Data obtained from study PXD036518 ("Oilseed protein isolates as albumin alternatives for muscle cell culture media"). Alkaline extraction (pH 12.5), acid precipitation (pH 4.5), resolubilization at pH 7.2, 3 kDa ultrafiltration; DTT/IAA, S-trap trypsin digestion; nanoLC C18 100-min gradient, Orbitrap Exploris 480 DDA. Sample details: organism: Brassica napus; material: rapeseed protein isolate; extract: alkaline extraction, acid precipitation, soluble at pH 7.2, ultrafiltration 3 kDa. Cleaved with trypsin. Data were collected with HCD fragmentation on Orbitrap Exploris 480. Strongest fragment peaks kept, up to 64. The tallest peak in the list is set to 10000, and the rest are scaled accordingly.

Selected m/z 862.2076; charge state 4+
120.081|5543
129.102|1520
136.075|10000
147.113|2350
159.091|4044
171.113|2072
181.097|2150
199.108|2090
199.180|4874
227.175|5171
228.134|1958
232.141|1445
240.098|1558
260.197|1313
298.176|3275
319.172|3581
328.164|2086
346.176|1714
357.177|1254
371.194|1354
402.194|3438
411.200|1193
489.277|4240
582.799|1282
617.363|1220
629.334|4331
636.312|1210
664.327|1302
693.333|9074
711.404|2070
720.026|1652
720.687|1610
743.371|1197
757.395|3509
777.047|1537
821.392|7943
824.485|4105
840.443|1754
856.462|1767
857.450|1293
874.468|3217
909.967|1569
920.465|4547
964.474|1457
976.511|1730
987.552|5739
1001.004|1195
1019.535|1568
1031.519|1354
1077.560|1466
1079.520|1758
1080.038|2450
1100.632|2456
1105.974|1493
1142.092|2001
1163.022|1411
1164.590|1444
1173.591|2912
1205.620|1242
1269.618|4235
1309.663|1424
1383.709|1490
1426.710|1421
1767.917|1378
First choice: LIIEQGGLYLPTFFSSPK(+72.02)ISYVVQGM(+15.99)GISGR
Certainty: fair
Ions assigned: 120.081 (Imm-F), 136.075 (Imm-Y), 171.113 (GL internal), 181.097 (PT-18 internal), 199.108 (PT internal), 199.180 (a2), 227.175 (b2), 228.134 (VQ internal), 232.141 (y2), 298.176 (PK(+72.02) internal), 319.172 (y3), 328.164 (PTF-18 internal), 346.176 (PTF internal), 371.194 (IEQ internal), 402.194 (y8-18(2+)), 411.200 (y8(2+)), 489.277 (y5), 582.799 (y11-18(2+)), 629.334 (y7-64), 636.312 (y6), 693.333 (y7), 711.404 (b7), 757.395 (y8-64), 821.392 (y8), 824.485 (b8), 840.443 (y15(2+)), 856.462 (y9-64), 920.465 (y9), 987.552 (b9), 1001.004 (y18(2+)), 1019.535 (y10), 1100.632 (b10), 1164.590 (y11-18), 1173.591 (y21(2+)), 1205.620 (b21-17(2+)), 1269.618 (y12)